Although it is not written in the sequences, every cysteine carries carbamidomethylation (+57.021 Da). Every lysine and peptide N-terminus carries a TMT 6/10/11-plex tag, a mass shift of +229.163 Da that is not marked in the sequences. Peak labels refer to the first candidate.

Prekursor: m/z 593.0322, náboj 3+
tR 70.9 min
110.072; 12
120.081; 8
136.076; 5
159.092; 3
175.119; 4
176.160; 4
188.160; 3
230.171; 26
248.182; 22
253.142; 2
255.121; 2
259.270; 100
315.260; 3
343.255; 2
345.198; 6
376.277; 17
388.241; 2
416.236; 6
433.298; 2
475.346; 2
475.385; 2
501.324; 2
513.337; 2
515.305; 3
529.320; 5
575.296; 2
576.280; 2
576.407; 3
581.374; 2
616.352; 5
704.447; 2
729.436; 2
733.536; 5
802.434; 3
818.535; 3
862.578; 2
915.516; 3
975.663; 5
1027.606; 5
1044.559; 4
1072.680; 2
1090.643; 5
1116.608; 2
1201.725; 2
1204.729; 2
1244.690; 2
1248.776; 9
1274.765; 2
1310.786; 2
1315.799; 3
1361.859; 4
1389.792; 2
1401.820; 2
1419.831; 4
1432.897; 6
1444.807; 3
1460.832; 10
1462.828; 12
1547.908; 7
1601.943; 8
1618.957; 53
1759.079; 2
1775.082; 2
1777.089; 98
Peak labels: 376.277 [y1]; 733.536 [y2]; 862.578 [y3]; 975.663 [y4]; 581.374 [y5^2+]; 1248.776 [y6]; 1361.859 [y7]; 1432.897 [y8]; 345.198 [b1]; 416.236 [b2]; 529.320 [b3]; 616.352 [b4]; 802.434 [b5]; 915.516 [b6]; 1044.559 [b7]; 1401.820 [b8]; 388.241 [a2]; 501.324 [a3]; 1777.089 [p]; 159.092 [Imm-W]; 230.171 [whole tag]
Plausible peptides: {"DAISWLEKK": "confident"}
Chemical formula: C74[13C]12H140N15[15N]3O21; Monoisotopic mass: 1776.0754 Da; Error: -0.4 ppm; Share of listed intensity explained: 40%; Taxon: Bacillus subtilis; Residues whose order the peaks leave open: none

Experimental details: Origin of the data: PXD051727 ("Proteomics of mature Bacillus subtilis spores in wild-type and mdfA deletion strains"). Derived from Bacillus subtilis PY79. Conditions of this sample: strain: PY79; material: mature spores; extract: high pH reversed-phase peptide fraction; fraction: 6. Proteolysis: trypsin. The instrument was Orbitrap Fusion.